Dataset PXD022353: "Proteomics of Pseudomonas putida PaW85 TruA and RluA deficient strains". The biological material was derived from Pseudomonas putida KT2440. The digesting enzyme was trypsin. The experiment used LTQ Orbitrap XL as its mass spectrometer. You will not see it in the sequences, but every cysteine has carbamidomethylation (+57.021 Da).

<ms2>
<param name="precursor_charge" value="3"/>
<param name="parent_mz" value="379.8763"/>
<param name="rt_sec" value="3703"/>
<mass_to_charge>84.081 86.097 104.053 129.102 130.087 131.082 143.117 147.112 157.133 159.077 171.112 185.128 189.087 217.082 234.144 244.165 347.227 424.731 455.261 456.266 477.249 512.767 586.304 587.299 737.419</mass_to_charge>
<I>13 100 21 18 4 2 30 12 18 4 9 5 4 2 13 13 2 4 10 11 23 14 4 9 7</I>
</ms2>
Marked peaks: 84.081 is Imm-K-NH3, 86.097 is Imm-L/I, 129.102 is y1-H2O, 130.087 is y1-NH3, 131.082 is internal-AS-CO, 147.112 is y1, 157.133 is a2, 159.077 is internal-AS, 185.128 is b2, 189.087 is internal-SE-CO, 217.082 is internal-SE, 234.144 is y2, 244.165 is a3, 347.227 is y3, 424.731 is y7-H2O++, 477.249 is y8++, 512.767 is y9++, 737.419 is y6
Best candidate: LASEDKFISK - 99%
Mods: none | Formula: C51H84N12O17 | Theoretical neutral mass: 1136.6077 Da | Error: -0.6 ppm | Intensity explained: 73% | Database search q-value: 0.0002 | Protein's organism: Pseudomonas putida | Precursor neutral mass: 1136.607 Da